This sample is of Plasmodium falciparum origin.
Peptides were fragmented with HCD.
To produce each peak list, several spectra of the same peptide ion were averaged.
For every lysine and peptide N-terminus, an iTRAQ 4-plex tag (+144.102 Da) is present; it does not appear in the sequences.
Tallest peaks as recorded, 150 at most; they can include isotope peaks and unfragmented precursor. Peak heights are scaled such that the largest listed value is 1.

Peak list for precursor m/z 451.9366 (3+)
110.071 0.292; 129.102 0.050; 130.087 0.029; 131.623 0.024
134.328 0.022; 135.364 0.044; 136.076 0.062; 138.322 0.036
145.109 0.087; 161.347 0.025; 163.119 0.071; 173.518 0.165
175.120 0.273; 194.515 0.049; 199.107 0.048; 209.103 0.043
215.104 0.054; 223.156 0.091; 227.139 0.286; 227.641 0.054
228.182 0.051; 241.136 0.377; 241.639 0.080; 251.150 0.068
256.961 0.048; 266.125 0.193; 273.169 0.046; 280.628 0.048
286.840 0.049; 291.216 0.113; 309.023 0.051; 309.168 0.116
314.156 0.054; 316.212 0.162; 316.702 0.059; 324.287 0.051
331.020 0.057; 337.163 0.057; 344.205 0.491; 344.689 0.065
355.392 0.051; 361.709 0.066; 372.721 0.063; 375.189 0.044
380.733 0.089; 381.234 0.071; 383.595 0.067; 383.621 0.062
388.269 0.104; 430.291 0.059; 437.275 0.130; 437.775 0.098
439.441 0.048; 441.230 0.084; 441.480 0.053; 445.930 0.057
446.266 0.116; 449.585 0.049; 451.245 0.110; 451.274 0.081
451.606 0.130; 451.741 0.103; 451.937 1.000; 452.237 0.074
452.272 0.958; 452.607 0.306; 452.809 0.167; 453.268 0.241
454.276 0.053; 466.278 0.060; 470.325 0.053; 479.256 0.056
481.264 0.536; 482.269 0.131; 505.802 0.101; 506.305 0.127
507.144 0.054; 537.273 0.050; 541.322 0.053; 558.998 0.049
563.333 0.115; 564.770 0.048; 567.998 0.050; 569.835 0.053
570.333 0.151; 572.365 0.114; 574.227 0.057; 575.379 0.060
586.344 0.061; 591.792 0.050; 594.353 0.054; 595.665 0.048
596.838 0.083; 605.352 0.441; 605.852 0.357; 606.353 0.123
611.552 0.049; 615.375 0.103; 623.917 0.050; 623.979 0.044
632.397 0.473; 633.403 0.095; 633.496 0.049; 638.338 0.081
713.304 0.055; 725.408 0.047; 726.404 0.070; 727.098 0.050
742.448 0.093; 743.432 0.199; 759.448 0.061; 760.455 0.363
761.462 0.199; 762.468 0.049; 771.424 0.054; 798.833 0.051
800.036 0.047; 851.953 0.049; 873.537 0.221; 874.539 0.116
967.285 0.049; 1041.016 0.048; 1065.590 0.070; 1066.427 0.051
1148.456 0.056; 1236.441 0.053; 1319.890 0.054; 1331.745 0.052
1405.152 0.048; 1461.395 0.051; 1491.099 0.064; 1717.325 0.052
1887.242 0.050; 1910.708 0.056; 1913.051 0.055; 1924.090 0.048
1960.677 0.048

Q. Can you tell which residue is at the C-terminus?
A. R, arginine.

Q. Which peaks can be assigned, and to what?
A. y1 +R = 175.120; y4 +GAK = 575.379; y5 +G = 632.397; y5^2 = 316.702; y6 +Q = 760.455; y6^2 = 380.733; y7 +L = 873.537; y7^2 = 437.275; y8^2 +H = 505.802; y9^2 +A = 541.322; y10^2 +G = 569.835; b2 +AG = 273.169; b3 +A = 344.205; b4 +H = 481.264; b4^2 = 241.136; b5 +L = 594.353; b6^2 +Q = 361.709; y2-17 = 430.291; y5-17 = 615.375; y6-17 = 743.432; a3 = 316.212; a4 = 453.268; precursor-18^3 = 445.930; precursor-17^3 = 446.266; precursor^3 = 451.937; internal AH = 209.103; internal HL-28 = 223.156; internal HL = 251.150; internal GAH = 266.125; imm(H) = 110.071; tag ion = 145.109; b4^2 M+1 = 241.639; y6^2 M+1 = 381.234; y7^2 M+1 = 437.775; precursor^3 M+1 = 452.272; precursor^3 M+2 = 452.607; a4 M+1 = 454.276; b4 M+1 = 482.269; y8^2 M+1 = 506.305; y5 M+1 = 633.403; y6 M+1 = 761.462; y6 M+2 = 762.468; y7 M+1 = 874.539

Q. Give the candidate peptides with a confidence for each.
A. AGAHLQGGAKR
Conf.: 0.99

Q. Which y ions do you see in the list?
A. y1, y4, y5, y6, y7, y8, y9 and y10.

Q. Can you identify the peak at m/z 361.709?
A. The signal at m/z 361.709 corresponds to b6^2, namely the first 6 residues (AGAHLQ), charge 2+.

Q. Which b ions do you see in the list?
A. b2, b3, b4, b5 and b6.